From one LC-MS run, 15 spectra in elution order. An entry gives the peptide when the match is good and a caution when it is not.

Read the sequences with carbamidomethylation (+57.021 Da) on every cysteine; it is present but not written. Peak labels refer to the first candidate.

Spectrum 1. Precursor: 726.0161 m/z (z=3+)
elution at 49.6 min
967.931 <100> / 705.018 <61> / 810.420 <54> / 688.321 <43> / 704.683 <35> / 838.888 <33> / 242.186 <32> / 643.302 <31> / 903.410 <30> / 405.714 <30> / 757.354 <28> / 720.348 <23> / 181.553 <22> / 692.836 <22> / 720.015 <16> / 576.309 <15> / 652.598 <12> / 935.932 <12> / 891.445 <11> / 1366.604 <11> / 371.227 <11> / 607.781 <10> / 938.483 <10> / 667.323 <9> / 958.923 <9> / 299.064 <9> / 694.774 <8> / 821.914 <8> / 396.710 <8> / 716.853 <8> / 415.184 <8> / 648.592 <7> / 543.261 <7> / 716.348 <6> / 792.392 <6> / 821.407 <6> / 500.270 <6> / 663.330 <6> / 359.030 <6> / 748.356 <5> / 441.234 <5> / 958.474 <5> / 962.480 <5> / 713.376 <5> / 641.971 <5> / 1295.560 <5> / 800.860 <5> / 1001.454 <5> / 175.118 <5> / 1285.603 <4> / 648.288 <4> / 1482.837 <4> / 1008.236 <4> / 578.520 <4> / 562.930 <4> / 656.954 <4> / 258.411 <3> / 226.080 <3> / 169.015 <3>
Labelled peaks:
| m/z | ion |
|---|---|
| 175.118 | y1 |
| 242.186 | b2 |
| 371.227 | b3 |
| 396.710 | y8-H2O^2 |
| 405.714 | y8^2 |
| 441.234 | y9^2 |
| 500.270 | b4 |
| 543.261 | y11^2 |
| 576.309 | y6 |
| 607.781 | y12^2 |
| 643.302 | y13^2 |
| 648.288 | b11^2 |
| 663.330 | b5 |
| 688.321 | y19^3 |
| 692.836 | y14^2 |
| 704.683 | p-CH4SO^3 |
| 705.018 | p-CH4SO^3 13C |
| 713.376 | y7 |
| 720.015 | p-H2O^3 |
| 720.348 | p-NH3^3 |
| 748.356 | y15-H2O^2 |
| 757.354 | y15^2 |
| 800.860 | b14^2 |
| 810.420 | y8 |
| 838.888 | y16^2 |
| 891.445 | b7 |
| 903.410 | y17^2 |
| 935.932 | y18-CH4SO^2 |
| 938.483 | y10 |
| 958.923 | y18-H2O^2 |
| 962.480 | b8 |
| 967.931 | y18^2 |
| 1001.454 | b19^2 |
| 1285.603 | y13 |
| 1366.604 | b12 |
First choice: IKEEYEVAEM(+15.99)GAPHGSASVR
Reliability: near certain

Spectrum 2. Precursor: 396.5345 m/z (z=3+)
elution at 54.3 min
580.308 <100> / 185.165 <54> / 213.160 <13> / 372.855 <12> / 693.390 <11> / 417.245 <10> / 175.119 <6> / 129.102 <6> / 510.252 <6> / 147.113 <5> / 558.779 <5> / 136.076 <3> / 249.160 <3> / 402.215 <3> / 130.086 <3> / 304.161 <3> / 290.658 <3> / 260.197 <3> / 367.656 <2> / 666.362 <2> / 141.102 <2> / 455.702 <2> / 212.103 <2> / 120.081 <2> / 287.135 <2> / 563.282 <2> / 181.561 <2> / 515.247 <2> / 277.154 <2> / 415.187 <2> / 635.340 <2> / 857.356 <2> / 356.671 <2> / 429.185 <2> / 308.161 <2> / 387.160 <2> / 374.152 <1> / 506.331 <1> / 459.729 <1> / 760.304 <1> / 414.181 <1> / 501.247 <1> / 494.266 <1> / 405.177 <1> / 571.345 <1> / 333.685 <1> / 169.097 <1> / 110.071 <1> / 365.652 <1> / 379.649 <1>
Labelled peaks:
| m/z | ion |
|---|---|
| 110.071 | imm(H) |
| 120.081 | imm(F) |
| 129.102 | y1-H2O |
| 130.086 | y1-NH3 |
| 141.102 | a2 |
| 147.113 | y1 |
| 169.097 | b2 |
| 260.197 | y2 |
| 333.685 | y5^2 |
| 372.855 | y9^3 |
| 402.215 | y6^2 |
| 459.729 | y7^2 |
| 501.247 | y8-H2O^2 |
| 506.331 | y4 |
| 510.252 | y8^2 |
| 558.779 | y9^2 |
| 666.362 | y5 |
First choice: APTDHCFVLK
Reliability: very likely

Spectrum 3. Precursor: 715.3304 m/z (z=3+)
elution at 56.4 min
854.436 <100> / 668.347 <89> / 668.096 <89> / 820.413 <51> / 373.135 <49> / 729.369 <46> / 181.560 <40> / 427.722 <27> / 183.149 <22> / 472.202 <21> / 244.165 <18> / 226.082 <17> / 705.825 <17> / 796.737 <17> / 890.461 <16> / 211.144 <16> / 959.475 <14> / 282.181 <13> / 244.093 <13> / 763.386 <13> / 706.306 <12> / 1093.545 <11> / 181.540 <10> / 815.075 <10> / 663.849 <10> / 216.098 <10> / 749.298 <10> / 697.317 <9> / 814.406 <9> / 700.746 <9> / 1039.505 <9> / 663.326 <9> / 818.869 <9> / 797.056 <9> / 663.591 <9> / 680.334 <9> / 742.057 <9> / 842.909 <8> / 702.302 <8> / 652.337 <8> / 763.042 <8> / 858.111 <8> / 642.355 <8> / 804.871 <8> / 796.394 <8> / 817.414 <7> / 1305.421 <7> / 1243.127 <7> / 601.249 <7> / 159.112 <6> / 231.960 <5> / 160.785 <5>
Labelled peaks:
| m/z | ion |
|---|---|
| 216.098 | a2 |
| 226.082 | b2-H2O |
| 244.093 | b2 |
| 244.165 | y2 |
| 373.135 | b3 |
| 427.722 | y8^2 |
| 472.202 | b4 |
| 601.249 | b5 |
| 642.355 | y6 |
| 702.302 | b6 |
| 854.436 | y8 |
| 1039.505 | y10 |
First choice: (+42.01)-SNEVETSTTNGQPDQQAAPK
Reliability: very likely

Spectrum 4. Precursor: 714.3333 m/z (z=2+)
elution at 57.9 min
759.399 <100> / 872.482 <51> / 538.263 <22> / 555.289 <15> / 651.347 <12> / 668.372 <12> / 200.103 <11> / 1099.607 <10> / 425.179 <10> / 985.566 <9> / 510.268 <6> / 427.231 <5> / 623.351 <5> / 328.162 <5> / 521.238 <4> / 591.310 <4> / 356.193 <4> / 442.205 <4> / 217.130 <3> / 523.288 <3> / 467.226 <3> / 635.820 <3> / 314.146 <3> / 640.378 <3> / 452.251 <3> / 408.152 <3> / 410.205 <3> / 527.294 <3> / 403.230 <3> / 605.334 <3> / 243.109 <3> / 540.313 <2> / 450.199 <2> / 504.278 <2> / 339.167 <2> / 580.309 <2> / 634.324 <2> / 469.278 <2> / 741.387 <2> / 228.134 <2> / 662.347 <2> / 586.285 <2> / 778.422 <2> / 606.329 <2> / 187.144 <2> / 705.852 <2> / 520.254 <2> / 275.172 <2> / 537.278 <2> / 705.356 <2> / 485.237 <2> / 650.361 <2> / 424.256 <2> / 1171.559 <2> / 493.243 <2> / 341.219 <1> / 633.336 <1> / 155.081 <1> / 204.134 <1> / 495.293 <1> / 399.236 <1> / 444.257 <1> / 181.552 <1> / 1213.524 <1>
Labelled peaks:
| m/z | ion |
|---|---|
| 200.103 | b2 |
| 275.172 | y2 |
| 328.162 | b3 |
| 399.236 | a4 |
| 410.205 | b4-NH3 |
| 427.231 | b4 |
First choice: QAQVVDMDEHQK
Reliability: very likely

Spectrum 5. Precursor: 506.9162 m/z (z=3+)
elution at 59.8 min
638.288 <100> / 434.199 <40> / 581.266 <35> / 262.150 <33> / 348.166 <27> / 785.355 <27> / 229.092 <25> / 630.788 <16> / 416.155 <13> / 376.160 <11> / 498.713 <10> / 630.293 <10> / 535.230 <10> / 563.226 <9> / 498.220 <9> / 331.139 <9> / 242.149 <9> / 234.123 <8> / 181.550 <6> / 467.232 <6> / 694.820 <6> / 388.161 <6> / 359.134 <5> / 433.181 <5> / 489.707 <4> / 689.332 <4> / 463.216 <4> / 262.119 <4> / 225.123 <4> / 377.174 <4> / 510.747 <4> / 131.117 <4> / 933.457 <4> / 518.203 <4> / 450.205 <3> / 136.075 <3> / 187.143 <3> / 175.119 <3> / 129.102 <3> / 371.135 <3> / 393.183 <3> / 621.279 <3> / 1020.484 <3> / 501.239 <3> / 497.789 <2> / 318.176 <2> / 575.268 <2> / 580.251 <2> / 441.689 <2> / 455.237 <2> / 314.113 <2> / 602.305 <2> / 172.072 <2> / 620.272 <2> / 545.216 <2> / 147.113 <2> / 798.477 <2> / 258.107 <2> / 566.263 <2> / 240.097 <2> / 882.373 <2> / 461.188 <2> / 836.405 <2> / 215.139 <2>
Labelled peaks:
| m/z | ion |
|---|---|
| 129.102 | y1-H2O |
| 147.113 | y1 |
| 225.123 | b2-NH3 |
| 242.149 | b2 |
| 318.176 | y3 |
| 455.237 | y4 |
| 467.232 | y8^2 |
| 501.239 | p-NH3^3 |
| 510.747 | y9^2 |
| 566.263 | y10-H2O^2 |
| 575.268 | y10^2 |
| 602.305 | y5 |
| 621.279 | b11-NH3^2 |
| 630.293 | y11-H2O^2 |
| 630.788 | y11-NH3^2 |
| 689.332 | y6 |
| 694.820 | y12-NH3^2 |
| 836.405 | y7 |
| 933.457 | y8 |
| 1020.484 | y9 |
First choice: LQQESPFSFHGNK
Reliability: near certain
Looks chimeric with: GGNFGFGDSR, 2+, precursor 507.23. Ions: y1 175.119, b3 229.092, y2 262.150, b4 376.160, y3 377.174, b5 433.181, y4 434.199, b6 580.251, y5 581.266, y6 638.288, y7 785.355

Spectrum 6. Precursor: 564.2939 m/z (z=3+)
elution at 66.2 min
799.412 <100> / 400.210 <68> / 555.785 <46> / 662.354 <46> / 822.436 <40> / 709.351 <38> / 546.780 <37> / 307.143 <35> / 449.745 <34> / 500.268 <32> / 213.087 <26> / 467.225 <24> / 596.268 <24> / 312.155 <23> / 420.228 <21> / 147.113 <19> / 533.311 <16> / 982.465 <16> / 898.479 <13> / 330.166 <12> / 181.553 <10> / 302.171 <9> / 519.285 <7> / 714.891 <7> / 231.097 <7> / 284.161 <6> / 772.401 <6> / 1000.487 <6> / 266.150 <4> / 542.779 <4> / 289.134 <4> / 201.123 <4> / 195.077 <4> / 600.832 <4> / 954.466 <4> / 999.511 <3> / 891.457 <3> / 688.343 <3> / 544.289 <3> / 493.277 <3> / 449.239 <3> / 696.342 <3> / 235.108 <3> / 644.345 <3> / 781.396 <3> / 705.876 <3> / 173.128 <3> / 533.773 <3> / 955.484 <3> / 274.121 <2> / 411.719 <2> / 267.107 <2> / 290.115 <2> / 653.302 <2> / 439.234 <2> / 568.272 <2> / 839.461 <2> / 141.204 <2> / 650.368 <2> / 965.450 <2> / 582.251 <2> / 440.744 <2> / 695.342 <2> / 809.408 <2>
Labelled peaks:
| m/z | ion |
|---|---|
| 147.113 | y1 |
| 235.108 | a2 |
| 500.268 | y4-NH3 |
| 544.289 | y9^2 |
| 600.832 | y10^2 |
| 650.368 | y11^2 |
| 705.876 | y12-H2O^2 |
| 714.891 | y12^2 |
| 772.401 | y13^2 |
First choice: FDEVLKEANQQIEK
Reliability: very likely

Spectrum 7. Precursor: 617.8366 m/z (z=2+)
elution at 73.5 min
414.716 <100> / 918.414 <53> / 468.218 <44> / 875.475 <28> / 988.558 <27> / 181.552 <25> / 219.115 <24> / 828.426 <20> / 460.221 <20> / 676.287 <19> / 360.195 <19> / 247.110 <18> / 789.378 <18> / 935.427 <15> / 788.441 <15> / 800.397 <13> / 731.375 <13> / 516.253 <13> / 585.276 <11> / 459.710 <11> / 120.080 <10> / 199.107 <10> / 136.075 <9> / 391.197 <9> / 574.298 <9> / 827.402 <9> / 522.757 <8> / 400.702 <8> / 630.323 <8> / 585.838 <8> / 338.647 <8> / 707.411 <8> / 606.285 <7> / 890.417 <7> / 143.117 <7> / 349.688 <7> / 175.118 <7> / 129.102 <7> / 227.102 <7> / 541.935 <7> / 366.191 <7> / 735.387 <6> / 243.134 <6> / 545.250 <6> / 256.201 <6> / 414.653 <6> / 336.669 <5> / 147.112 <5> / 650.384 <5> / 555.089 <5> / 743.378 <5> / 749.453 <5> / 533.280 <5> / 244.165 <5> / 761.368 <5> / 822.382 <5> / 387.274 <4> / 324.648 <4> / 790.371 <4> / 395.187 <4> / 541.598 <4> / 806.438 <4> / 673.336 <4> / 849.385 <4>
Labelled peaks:
| m/z | ion |
|---|---|
| 175.118 | y1 |
| 219.115 | a2 |
| 247.110 | b2 |
| 360.195 | b3 |
| 387.274 | y3 |
| 585.838 | p-CH4SO^2 |
| 788.441 | y7 |
| 875.475 | y8 |
| 988.558 | y9 |
First choice: M(+15.99)VLSGCAIIVR
Reliability: near certain

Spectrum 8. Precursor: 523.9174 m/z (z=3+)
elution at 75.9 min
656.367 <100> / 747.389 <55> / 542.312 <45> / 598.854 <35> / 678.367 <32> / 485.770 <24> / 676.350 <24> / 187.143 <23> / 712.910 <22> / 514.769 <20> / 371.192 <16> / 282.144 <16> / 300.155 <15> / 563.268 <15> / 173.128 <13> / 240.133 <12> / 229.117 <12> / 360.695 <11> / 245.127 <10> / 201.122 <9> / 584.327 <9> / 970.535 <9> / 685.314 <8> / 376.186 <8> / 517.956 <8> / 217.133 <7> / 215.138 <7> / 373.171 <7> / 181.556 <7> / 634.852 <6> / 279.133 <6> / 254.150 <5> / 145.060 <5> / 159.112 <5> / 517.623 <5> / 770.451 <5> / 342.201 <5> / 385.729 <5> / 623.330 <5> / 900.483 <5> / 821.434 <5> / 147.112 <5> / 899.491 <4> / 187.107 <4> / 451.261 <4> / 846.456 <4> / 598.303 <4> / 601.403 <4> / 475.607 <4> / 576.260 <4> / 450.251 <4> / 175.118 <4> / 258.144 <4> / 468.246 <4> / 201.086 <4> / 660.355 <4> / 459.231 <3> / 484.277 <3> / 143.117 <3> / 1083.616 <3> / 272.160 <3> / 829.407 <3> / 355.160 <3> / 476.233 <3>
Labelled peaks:
| m/z | ion |
|---|---|
| 173.128 | a2 |
| 175.118 | y1 |
| 201.122 | b2 |
| 451.261 | y3 |
| 576.260 | y9^2 |
| 598.303 | y4 |
| 685.314 | y11^2 |
First choice: SLFAHDDSVM(+15.99)YLR
Reliability: very likely

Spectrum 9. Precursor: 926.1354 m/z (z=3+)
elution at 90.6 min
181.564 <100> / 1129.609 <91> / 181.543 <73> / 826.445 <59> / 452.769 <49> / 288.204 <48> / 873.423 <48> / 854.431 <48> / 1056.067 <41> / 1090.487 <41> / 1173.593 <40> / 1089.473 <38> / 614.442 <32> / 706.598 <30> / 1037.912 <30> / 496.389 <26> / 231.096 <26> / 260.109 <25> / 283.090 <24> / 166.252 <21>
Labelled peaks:
| m/z | ion |
|---|---|
| 231.096 | b2 |
| 288.204 | y2 |
| 452.769 | y8^2 |
| 826.445 | y16^2 |
| 1056.067 | y21^2 |
| 1129.609 | y22^2 |
First choice: TENSSFSSATLPRPGDPGAPPLPPDLR
Reliability: toss-up

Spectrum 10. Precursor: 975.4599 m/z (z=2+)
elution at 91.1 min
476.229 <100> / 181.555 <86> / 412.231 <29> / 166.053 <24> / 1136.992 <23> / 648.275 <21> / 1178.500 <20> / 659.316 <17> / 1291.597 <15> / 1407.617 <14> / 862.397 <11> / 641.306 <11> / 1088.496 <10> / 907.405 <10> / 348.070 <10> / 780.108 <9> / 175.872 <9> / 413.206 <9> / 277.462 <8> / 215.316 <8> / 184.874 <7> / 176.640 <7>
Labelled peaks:
| m/z | ion |
|---|---|
| 413.206 | b4-H2O |
| 476.229 | y4 |
| 641.306 | b6-H2O |
| 648.275 | y6 |
| 659.316 | b6 |
| 862.397 | y8 |
| 1088.496 | b10 |
| 1178.500 | y11 |
| 1291.597 | y12 |
First choice: SLTELDLSDNTLGDPGM(+15.99)R
Reliability: very likely

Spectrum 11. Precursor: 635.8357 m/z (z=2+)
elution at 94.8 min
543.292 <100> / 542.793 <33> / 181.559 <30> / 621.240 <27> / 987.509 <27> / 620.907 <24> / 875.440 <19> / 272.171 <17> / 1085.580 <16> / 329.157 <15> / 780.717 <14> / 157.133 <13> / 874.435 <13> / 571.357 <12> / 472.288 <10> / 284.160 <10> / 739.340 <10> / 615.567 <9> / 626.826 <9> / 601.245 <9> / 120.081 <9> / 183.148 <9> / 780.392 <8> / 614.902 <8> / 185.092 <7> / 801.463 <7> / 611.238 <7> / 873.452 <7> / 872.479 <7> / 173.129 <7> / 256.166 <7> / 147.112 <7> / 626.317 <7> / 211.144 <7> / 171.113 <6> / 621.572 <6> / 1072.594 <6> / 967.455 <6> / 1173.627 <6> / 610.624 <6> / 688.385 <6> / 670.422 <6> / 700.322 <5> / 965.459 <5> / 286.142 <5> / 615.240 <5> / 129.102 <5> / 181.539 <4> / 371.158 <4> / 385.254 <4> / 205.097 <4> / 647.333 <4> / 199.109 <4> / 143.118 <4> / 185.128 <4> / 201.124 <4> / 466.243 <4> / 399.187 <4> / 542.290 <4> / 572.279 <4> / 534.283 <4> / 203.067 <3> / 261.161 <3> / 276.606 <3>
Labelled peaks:
| m/z | ion |
|---|---|
| 185.092 | b2 |
| 256.166 | a3 |
| 272.171 | y2 |
| 284.160 | b3 |
| 286.142 | int(AVD) |
| 385.254 | y3 |
| 399.187 | b4 |
| 472.288 | y4 |
| 571.357 | y5 |
| 601.245 | b6 |
| 626.826 | p-H2O^2 |
| 670.422 | y6 |
| 872.479 | y8 |
| 987.509 | y9 |
First choice: (+42.01)-AAVDSDVVSLPR
Reliability: near certain

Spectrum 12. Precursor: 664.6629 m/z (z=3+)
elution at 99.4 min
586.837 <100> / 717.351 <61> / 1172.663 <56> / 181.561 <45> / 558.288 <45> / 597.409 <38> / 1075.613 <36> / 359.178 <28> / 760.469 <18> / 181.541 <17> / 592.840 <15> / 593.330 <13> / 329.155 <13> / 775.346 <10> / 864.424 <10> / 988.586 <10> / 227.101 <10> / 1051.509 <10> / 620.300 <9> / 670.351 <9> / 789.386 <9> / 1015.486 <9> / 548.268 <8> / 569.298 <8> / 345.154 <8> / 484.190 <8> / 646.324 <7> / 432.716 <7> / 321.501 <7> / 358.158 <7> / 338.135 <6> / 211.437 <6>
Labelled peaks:
| m/z | ion |
|---|---|
| 359.178 | y7^2 |
| 432.716 | y8^2 |
| 620.300 | y6 |
| 717.351 | y7 |
| 789.386 | b7 |
| 864.424 | y8 |
| 1015.486 | b9 |
First choice: AM(+15.99)NLTLEPEIFPAATDSR
Reliability: very likely

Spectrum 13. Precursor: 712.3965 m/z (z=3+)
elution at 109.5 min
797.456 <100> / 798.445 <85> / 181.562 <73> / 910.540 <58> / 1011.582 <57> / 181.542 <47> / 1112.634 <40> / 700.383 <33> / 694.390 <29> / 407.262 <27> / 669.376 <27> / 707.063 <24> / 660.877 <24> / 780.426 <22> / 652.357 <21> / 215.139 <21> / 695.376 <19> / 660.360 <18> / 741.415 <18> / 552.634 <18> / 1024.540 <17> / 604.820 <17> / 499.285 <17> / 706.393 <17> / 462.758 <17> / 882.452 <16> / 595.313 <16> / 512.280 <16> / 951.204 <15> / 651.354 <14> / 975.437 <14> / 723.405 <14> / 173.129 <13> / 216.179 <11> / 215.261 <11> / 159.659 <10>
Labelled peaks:
| m/z | ion |
|---|---|
| 215.139 | a2 |
| 407.262 | y3 |
| 512.280 | b11^2 |
| 669.376 | y12^2 |
| 706.393 | p-H2O^3 |
| 723.405 | b7-H2O |
| 741.415 | b7 |
| 780.426 | b8-H2O |
| 797.456 | y6 |
| 798.445 | b8 |
| 910.540 | y7 |
| 1011.582 | y8 |
| 1112.634 | y9 |
First choice: ELKDALAGPGATTLYQVFIK
Reliability: very likely

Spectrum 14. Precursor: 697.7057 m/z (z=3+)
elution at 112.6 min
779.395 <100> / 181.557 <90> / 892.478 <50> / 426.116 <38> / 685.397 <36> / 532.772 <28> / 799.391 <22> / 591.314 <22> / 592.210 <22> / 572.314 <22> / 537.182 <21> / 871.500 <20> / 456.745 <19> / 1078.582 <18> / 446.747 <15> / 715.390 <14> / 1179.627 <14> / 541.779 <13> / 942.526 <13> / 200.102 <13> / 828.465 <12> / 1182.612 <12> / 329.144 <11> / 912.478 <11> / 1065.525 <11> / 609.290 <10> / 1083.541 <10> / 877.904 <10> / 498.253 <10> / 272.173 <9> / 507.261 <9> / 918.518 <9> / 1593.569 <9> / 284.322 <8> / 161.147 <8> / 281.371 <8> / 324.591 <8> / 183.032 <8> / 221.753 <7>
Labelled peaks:
| m/z | ion |
|---|---|
| 200.102 | b2 |
| 329.144 | b3 |
| 446.747 | y8^2 |
| 609.290 | y5 |
| 779.395 | y7 |
| 799.391 | b7 |
| 892.478 | y8 |
| 912.478 | b8 |
| 1078.582 | y10 |
| 1083.541 | b10-NH3 |
| 1179.627 | y11 |
First choice: AQETLQQLTSVLGLM(+15.99)ESVK
Reliability: very likely

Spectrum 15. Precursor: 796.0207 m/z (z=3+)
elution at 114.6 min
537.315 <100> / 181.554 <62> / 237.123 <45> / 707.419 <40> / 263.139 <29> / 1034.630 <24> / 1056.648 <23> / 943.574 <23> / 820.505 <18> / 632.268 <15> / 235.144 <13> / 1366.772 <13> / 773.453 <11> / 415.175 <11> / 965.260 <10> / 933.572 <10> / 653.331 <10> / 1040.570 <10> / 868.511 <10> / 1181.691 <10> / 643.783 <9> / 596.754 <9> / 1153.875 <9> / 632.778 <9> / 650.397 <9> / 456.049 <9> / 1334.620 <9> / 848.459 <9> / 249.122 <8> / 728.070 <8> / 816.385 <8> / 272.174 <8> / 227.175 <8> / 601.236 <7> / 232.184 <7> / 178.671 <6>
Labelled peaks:
| m/z | ion |
|---|---|
| 235.144 | a2 |
| 237.123 | y2 |
| 263.139 | b2 |
| 653.331 | b5 |
| 816.385 | b6 |
First choice: VYINYYDM(+15.99)NAANVGWNGSTFA
Reliability: toss-up
Looks chimeric with: LLGQFTLIGIPPAPR, 2+, precursor 796.98. Ions: b2 227.175, y2 272.174, y5 537.315, y6 650.397, y7 707.419, b7 773.453, y8 820.505, y10 1034.630, b10 1056.648

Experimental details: Source organism: Mus musculus. Sample details: strain: immortalized bone-marrow-derived macrophages (iBMDM); material: cells; genotype: wild type; treatment: Pam3CSK4 priming then transfected Kdo2-lipid A (double stimulation); time: 6 h priming then 24 h transfection. Digestion was done with trypsin. Precursors were fragmented using HCD; instrument: LTQ Orbitrap Elite.